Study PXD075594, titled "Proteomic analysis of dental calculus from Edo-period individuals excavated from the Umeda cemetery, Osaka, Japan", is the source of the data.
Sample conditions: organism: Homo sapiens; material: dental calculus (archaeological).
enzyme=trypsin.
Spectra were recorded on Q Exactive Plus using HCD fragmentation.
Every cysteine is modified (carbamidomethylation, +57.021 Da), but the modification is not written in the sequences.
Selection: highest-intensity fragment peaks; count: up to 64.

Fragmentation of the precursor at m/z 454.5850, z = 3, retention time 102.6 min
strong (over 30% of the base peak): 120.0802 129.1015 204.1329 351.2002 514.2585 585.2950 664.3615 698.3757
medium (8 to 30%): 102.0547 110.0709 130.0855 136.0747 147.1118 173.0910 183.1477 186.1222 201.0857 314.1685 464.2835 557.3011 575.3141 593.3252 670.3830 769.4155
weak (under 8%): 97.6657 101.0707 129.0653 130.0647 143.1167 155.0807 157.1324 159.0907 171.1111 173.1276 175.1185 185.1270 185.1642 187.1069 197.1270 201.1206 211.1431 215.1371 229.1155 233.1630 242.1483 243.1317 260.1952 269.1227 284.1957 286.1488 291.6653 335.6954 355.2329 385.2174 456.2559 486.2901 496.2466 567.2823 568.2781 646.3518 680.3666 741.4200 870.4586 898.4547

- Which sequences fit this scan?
  ERIDALAQ(deam)IFGK
Match confidence: 99%

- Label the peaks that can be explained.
  102.05 -> a1, 120.08 -> immonium F, 129.10 -> y1-H2O, 130.09 -> y1-NH3, 147.11 -> y1, 157.13 -> internal AL-CO, 173.09 -> internal AQ(deam)-CO, 185.13 -> internal AL, 186.12 -> y2-H2O, 187.11 -> y2-NH3, 201.09 -> internal AQ(deam), 201.12 -> internal ID-CO, 204.13 -> y2, 215.14 -> internal Q(deam)I-CO, 229.12 -> internal ID, 243.13 -> internal Q(deam)I, 269.12 -> b2-NH3, 286.15 -> b2, 314.17 -> internal LAQ(deam), 351.20 -> y3, 385.22 -> internal RID, 456.26 -> internal RIDA, 464.28 -> y4, 496.25 -> b4-H2O, 514.26 -> b4, 557.30 -> a5, 567.28 -> b5-H2O, 585.30 -> b5, 593.33 -> y5, 664.36 -> y6, 670.38 -> a6, 680.37 -> b6-H2O, 698.38 -> b6, 741.42 -> a7, 769.42 -> b7, 870.46 -> a8, 898.45 -> b8

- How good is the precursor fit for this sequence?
  The error is -1.4 ppm relative to the theoretical m/z of 454.5856.

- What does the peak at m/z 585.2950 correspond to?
  m/z 585.2950 = b5; the first 5 residues (ERIDA), charge 1+.

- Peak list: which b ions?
  b2, b4, b5, b6, b7 and b8.